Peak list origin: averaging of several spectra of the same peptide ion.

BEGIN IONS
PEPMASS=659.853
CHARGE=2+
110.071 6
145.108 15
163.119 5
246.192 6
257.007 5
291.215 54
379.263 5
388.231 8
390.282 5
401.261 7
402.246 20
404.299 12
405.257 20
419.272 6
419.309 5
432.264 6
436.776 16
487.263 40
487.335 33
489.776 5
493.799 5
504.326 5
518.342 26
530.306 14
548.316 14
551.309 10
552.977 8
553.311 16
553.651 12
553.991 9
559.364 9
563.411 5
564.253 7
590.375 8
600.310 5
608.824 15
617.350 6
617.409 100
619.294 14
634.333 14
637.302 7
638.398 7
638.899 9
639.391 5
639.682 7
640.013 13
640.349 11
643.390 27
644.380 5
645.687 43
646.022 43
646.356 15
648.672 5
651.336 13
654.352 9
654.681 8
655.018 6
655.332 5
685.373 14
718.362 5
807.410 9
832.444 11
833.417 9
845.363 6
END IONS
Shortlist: {"[iTRAQ4plex]-LNDFHEQK[iTRAQ4plex]": "99%"}
Calculated monoisotopic mass: 1317.6921 Da; Bonds covered: 5 of 7
Labelled peaks: 291.215: y1 | 419.272: y2 | 548.316: y3 | 685.373: y4 | 832.444: y5 | 487.263: b3 | 634.333: b4 | 401.261: y2-H2O | 402.246: y2-NH3 | 530.306: y3-H2O | 651.336: precursor-NH3++ | 110.071: imm H | 145.108: tag ion

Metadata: The biological source of the sample is Plasmodium falciparum. Frag. method: HCD.